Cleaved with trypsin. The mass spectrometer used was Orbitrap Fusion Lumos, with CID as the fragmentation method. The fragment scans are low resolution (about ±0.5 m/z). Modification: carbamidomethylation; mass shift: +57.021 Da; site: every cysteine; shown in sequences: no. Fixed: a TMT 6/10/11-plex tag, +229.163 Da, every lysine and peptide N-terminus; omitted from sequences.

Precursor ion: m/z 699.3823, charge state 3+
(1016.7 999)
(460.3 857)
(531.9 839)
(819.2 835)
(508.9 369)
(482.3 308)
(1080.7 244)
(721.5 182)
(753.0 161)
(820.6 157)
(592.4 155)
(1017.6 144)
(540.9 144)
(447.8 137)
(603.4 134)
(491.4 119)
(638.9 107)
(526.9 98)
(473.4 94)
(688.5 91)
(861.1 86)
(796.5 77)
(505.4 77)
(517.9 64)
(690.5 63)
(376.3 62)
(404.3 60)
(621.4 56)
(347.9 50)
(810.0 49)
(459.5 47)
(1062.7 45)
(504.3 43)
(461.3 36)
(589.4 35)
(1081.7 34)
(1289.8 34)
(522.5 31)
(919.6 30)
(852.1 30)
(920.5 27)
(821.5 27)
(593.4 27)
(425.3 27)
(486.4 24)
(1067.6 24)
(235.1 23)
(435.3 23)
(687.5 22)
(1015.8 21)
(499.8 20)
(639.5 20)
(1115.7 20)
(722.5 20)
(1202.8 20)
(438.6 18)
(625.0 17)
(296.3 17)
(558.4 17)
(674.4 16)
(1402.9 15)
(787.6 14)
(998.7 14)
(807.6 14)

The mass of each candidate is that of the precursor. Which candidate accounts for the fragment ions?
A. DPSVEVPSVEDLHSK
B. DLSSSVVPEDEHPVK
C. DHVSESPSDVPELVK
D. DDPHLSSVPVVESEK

Answer: D
Matched b and y ions stand at 2 for A, 3 for B, 9 for C and 29 for D.

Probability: 0.99
Peak identities: 347.9 = b4++; 376.3 = y1; 404.3 = b5++; 447.8 = b6++; 460.3 = b2; 461.3 = b2 13C; 482.3 = b7-H2O++; 491.4 = b7++; 505.4 = y2; 508.9 = y7++; 531.9 = b8-H2O++; 540.9 = b8++; 589.4 = b9++; 592.4 = y3; 593.4 = y3 13C; 638.9 = b10++; 688.5 = b11++; 721.5 = y4; 722.5 = y4 13C; 753.0 = b12++; 796.5 = b13++; 807.6 = b5; 810.0 = y13-H2O++; 819.2 = y13++; 820.6 = y5; 821.5 = y5 13C; 852.1 = b14-H2O++; 861.1 = b14++; 919.6 = y6; 1016.7 = y7; 1017.6 = y7 13C; 1062.7 = b8-H2O; 1080.7 = b8; 1081.7 = b8 13C; 1115.7 = y8; 1202.8 = y9; 1289.8 = y10; 1402.9 = y11